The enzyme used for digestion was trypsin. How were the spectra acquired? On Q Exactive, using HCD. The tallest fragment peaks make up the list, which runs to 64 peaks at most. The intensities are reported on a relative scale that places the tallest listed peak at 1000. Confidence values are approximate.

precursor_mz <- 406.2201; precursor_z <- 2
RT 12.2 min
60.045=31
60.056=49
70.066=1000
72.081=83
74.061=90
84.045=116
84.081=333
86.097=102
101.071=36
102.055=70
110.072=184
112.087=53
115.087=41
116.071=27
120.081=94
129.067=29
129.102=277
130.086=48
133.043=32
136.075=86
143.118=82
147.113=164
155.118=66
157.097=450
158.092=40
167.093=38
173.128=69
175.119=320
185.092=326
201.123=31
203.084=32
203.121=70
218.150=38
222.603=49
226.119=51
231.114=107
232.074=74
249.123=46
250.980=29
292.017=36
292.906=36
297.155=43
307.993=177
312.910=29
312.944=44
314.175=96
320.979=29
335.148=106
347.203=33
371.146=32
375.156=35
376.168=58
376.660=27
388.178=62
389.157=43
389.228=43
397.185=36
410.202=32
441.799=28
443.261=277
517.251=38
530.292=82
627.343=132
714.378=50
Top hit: PSPSPGAAK
Estimated confidence: confident, 99%
Modified residues: none
Formula: C35H58N10O12
Precursor error: +2.6 ppm
Explained intensity: 55%
Bonds covered: 6 of 8
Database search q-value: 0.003
Order taken from the database: P5-A7
Fragment matches:
m/z 147.113: y_1+
m/z 218.150: y_2+
m/z 443.261: y_5+
m/z 530.292: y_6+
m/z 627.343: y_7+
m/z 314.175: y_7++
m/z 714.378: y_8+
m/z 185.092: b_2+
m/z 129.102: y_1-H2O+
m/z 130.086: y_1-NH3+
m/z 201.123: y_2-NH3+
m/z 157.097: a_2+
m/z 101.071: GA-CO internal
m/z 129.067: GA internal
m/z 226.119: PGA internal
m/z 297.155: PGAA internal
m/z 410.202: PSPGA internal
m/z 60.045: immonium S
m/z 70.066: immonium P
m/z 84.081: immonium K-NH3